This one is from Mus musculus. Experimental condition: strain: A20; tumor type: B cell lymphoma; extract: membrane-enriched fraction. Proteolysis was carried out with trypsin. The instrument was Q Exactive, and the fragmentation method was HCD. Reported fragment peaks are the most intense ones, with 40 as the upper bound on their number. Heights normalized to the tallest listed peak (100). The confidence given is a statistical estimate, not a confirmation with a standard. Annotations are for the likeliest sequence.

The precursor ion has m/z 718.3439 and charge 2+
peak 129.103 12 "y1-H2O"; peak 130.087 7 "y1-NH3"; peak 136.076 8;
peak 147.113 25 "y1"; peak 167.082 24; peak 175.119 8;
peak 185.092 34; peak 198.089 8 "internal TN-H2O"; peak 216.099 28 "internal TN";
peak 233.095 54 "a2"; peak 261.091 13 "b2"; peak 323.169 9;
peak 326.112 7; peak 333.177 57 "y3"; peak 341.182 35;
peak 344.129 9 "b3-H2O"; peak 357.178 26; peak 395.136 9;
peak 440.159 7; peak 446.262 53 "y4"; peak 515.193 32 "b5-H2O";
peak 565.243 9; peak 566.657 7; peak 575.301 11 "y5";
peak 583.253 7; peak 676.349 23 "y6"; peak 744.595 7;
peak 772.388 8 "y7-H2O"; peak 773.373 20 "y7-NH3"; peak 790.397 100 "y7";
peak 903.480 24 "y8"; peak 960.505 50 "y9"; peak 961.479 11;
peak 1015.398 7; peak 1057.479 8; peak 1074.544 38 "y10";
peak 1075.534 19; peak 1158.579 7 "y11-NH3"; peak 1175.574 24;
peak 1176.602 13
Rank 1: EMTNGINTEIGEK, 99%
Formula: C58H98N16O24S
Theoretical neutral mass: 1434.6661 Da
Matched intensity: 67%
Bond coverage: 10 of 12
Species: Mus musculus
Neutral mass: 1434.673 Da
Cleavage: one end was not made by the enzyme
Residues the ladder does not order: E1-M2, G11-E12